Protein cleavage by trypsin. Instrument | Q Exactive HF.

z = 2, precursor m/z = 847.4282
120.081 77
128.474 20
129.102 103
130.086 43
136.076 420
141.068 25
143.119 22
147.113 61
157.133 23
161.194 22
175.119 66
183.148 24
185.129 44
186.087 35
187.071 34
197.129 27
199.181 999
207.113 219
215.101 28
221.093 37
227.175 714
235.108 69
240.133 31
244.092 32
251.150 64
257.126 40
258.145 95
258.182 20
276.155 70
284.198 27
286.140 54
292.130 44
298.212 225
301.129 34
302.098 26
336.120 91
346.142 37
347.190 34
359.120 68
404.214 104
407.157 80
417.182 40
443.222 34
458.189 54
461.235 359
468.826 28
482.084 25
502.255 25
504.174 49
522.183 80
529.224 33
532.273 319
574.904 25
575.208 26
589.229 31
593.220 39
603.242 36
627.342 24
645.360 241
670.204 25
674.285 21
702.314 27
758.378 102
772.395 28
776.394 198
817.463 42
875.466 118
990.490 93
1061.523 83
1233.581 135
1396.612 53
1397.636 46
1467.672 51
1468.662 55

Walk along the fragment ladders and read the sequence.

Neutral mass 1692.842 Da (precursor m/z 847.4282, 2+).

y series (read from the C-terminus; start 19.018, water plus a proton):
y1 147.113: +128.095 = K
y2 276.155: +129.042 = E
y3 347.190: +71.035 = A
y4 404.214: +57.024 = G
y5 461.235: +57.021 = G
y6 532.273: +71.038 = A
y7 645.360: +113.087 = L/I
y8 776.394: +131.034 = M
y9 875.466: +99.072 = V
y10 990.490: +115.024 = D
y11 1061.523: +71.033 = A
y13 1233.581: +172.058 = a gap that fits D + G (order open)
y15 1467.672: +234.091 = a gap that fits A + Y, or F + S (order open)
Going from the last y ion to the whole peptide (MH+): 226.18 = tentatively L/I + L/I

b fragments, read from the N-terminus, starting with one proton (1.007):
b2 227.175: +226.168 = tentatively L/I + L/I
b3 298.212: +71.037 = A

b 298.212 plus y 1233.581 differs from the neutral mass plus two protons by 163.06 = Y

What the steps support is [gap 226.168]AY[gap 172.058]ADVMLAGGAEK; they leave the rest open. Read L as L or I.

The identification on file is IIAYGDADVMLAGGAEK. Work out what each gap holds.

II accounts for the 226.168 gap (calc. 226.168).
GD accounts for the 172.058 gap (calc. 172.048).
Its calculated mass is 1692.839 Da, and the precursor gives 1692.842.

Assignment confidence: high, 99%
Explained peaks: a2 at 199.181 | b2 at 227.175 | imm Y at 136.076 | y5 at 461.235 | y6 at 532.273 | y7 at 645.360 | b3 at 298.212 | int(AY-CO) at 207.113 | y8 at 776.394 | y13 at 1233.581 | y9 at 875.466 | y4 at 404.214 | y1-H2O at 129.102 | y8-H2O at 758.378 | y2-H2O at 258.145 | y10 at 990.490 | int(YGD) at 336.120 | y11 at 1061.523 | int(AYGD) at 407.157 | y2 at 276.155 | int(AY) at 235.108 | int(GDAD) at 359.120 | y1 at 147.113 | int(ADV) at 286.140 | y15 at 1467.672 | int(IA) at 185.129 | int(AYG) at 292.130 | y1-NH3 at 130.086 | int(ADVM) at 417.182 | int(AGGA) at 257.126 | int(YG) at 221.093 | int(DVM) at 346.142 | int(AGG) at 186.087 | y3 at 347.190 | y5-H2O at 443.222 | int(DA) at 187.071 | int(GDA) at 244.092 | int(DV) at 215.101 | int(DAD) at 302.098 | y7-H2O at 627.342 | int(IA-CO) at 157.133